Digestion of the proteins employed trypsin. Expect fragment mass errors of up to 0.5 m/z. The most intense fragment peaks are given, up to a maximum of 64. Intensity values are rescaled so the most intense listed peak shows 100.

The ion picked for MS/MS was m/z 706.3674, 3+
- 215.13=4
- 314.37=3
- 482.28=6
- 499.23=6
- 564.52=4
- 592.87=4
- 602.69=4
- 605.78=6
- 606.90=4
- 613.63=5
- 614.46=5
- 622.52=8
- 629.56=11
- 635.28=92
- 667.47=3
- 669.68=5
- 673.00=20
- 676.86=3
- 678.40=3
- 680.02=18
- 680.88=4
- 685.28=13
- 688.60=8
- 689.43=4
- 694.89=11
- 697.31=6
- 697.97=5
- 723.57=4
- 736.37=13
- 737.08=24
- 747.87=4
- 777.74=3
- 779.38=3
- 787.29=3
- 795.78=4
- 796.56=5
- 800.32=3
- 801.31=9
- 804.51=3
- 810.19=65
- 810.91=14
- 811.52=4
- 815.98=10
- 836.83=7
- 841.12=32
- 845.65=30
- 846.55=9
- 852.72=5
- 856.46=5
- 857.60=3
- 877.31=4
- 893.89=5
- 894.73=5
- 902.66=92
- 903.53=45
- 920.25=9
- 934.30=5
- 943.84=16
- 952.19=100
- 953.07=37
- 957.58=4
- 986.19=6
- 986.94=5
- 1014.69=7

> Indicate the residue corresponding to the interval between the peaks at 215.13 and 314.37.
Difference 99.24, in line with valine (V) (residue mass 99.07).

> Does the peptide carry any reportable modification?
Yes - oxidation on M10.

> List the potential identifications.
* TLVNAFLDDM(+15.99)HRPALPYK (confidence 0.99)

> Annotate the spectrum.
  215.13 b2
  314.37 b3
  499.23 b5
  622.52 y10^2
  635.28 y16^3
  673.00 y17^3
  680.02 y11^2
  688.60 y6
  689.43 y6 13C
  736.37 y12^2
  801.31 y13-H2O^2 or y13-NH3^2
  810.19 y13^2
  845.65 y14^2
  902.66 y15^2
  952.19 y16^2
  986.19 b17^2

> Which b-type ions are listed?
b2, b3, b5 and b17.

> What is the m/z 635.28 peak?
Assignment for m/z 635.28: y16^3, i.e. the last 16 residues (VNAFLDDMHRPALPYK), charge 3+.

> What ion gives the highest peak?
m/z 952.19 corresponds to y16^2, i.e. the last 16 residues (VNAFLDDMHRPALPYK), charge 2+.

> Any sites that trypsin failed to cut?
Missed cleavages: none.